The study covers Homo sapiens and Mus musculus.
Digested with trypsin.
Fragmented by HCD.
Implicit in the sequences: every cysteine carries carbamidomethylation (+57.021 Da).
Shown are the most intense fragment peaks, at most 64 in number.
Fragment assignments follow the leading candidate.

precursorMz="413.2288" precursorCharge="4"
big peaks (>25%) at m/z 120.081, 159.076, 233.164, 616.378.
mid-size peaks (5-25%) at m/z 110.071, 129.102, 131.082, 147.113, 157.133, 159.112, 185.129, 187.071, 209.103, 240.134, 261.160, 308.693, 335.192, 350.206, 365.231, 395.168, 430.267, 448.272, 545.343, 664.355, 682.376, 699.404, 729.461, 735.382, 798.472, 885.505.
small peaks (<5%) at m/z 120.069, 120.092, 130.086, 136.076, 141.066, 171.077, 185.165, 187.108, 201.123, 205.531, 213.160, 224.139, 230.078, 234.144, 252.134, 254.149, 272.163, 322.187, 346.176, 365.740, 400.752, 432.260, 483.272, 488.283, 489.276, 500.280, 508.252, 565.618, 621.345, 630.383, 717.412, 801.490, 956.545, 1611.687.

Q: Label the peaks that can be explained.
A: 110.071 (imm H), 129.102 (y1-H2O+), 130.086 (y1-NH3+), 147.113 (y1+), 159.076 (a2+), 187.071 (b2+), 308.693 (y5++), 322.187 (AHL internal), 365.231 (y6++), 395.168 (b4+), 400.752 (y7++), 432.260 (y3+), 508.252 (b5+), 545.343 (y4+), 616.378 (y5+), 729.461 (y6+), 735.382 (b7+)

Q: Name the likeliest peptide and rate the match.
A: DAAHLLNDALAIREK
Probability: 99%